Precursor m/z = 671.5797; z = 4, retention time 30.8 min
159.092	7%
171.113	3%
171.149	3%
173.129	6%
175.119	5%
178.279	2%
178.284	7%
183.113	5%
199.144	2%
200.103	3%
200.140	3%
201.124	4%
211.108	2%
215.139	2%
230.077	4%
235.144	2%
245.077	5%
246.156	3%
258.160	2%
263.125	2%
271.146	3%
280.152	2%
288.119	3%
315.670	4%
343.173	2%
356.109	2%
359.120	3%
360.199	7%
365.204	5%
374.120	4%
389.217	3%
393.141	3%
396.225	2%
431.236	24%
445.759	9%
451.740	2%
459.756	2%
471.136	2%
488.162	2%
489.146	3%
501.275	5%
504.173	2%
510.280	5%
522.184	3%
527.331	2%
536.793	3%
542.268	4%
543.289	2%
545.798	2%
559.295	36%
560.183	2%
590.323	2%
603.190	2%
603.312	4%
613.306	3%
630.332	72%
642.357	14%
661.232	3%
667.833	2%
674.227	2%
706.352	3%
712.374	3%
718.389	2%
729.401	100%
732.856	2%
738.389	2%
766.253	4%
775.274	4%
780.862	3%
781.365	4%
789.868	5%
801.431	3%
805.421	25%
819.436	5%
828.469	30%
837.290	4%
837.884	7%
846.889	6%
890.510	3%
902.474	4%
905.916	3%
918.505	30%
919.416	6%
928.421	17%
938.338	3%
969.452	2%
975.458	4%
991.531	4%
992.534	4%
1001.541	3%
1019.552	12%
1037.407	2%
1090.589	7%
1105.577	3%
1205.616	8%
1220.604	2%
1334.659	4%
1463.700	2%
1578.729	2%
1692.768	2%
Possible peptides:
- VTGRIDYLTADEEDNYVVAQANAR [0.99]
Calculated mass: 2682.2885 Da | Intensity explained: 83% | Backbone bonds with an ion: 20 of 23 | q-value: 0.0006
Marked peaks: 171.11 (int VA) | 171.15 (int VV-CO) | 173.13 (a2) | 175.12 (y1) | 183.11 (b2-H2O) | 199.14 (int VV) | 200.10 (int AQ) | 201.12 (b2) | 215.14 (int LT) | 230.08 (int DN) | 245.08 (int DE) | 246.16 (y2) | 280.15 (y5 2+) | 288.12 (int TAD) | 315.67 (y6 2+) | 343.17 (y3-NH3) | 356.11 (int DEE-H2O) | 359.12 (int EDN) | 360.20 (y3) | 365.20 (y7 2+) | 374.12 (int DEE) | 393.14 (int DNY) | 431.24 (y4) | 459.76 (b8 2+) | 488.16 (int EEDN) | 489.15 (int DEED) | 501.28 (b9-H2O 2+) | 510.28 (b9 2+) | 522.18 (int EDNY) | 527.33 (b5) | 536.79 (b10-H2O 2+) | 542.27 (y5-NH3) | 545.80 (b10 2+) | 559.30 (y5) | 603.31 (b11 2+) | 613.31 (y6-NH3) | 630.33 (y6) | 642.36 (b6) | 667.83 (b12 2+) | 712.37 (y7-NH3) | 729.40 (y7) | 780.86 (b14-H2O 2+) | 781.37 (b14-H2O 2+ M+1) | 789.87 (b14 2+) | 805.42 (b7) | 828.47 (y8) | 837.88 (b15-H2O 2+) | 846.89 (b15 2+) | 890.51 (a8) | 918.51 (b8) | 919.42 (b16-H2O 2+) | 928.42 (b16 2+) | 991.53 (y9) | 992.53 (y9 M+1) | 1001.54 (b9-H2O) | 1019.55 (b9) | 1090.59 (b10) | 1105.58 (y10) | 1205.62 (b11) | 1220.60 (y11) | 1334.66 (b12) | 1463.70 (b13) | 1578.73 (b14) | 1692.77 (b15)

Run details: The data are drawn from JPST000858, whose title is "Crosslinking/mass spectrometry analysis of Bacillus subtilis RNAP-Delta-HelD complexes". The sample: organism: Bacillus subtilis; material: purified RNA polymerase complex; genotype: RNAP from helD and rpoE (delta) deletion strain; treatment: none (RNAP alone); extract: SEC-enriched crosslinked peptides; fraction: SEC fraction 6. For digestion, trypsin was used. The mass spectrometer used for acquisition was Orbitrap Fusion Lumos.